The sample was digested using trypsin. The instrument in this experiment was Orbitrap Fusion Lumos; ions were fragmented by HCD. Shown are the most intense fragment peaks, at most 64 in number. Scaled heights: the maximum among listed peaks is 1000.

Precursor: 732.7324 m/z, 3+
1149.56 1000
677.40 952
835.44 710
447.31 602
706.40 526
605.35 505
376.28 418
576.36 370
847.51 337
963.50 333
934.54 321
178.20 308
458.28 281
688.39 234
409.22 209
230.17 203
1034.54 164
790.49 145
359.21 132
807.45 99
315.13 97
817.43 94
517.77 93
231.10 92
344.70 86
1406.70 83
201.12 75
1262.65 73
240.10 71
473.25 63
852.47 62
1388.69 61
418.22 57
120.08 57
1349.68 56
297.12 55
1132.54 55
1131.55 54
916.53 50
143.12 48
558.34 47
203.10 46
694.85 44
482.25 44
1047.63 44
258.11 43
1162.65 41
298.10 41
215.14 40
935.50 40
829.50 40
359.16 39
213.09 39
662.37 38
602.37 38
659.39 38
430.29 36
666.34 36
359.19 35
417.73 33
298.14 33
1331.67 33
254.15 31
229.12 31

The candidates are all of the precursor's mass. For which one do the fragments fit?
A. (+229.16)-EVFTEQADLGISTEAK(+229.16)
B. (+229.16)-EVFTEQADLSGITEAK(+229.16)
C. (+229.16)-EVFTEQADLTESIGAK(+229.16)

B fits best. A count of matched b and y ions gives 16 for A, 20 for B and 14 for C.

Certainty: 0.99
Fragment assignments:
1149.56 b8
677.40 y4
835.44 b5
447.31 y2
706.40 b4
605.35 b3
376.28 y1
576.36 y3
847.51 y6
963.50 b6
934.54 y7
458.28 b2
688.39 b4-H2O
230.17 cleaved tag
1034.54 b7
790.49 y5
359.21 b1
807.45 a5
315.13 int(QAD)
817.43 b5-H2O
231.10 int(TE)
1406.70 b11
201.12 int(LS)
1262.65 b9
240.10 int(EQ-H2O)
1388.69 b11-H2O
120.08 F immonium
1349.68 b10
1132.54 b8-NH3
1131.55 b8-H2O
916.53 y7-H2O
558.34 y3-H2O
203.10 int(TE-CO)
1047.63 y8
258.11 int(EQ)
1162.65 y9
215.14 int(IT)
935.50 a6
829.50 y6-H2O
359.16 int(TEQ)
213.09 int(TE-H2O)
659.39 y4-H2O
430.29 a2
359.19 int(SGIT)
1331.67 b10-H2O
229.12 int(DL)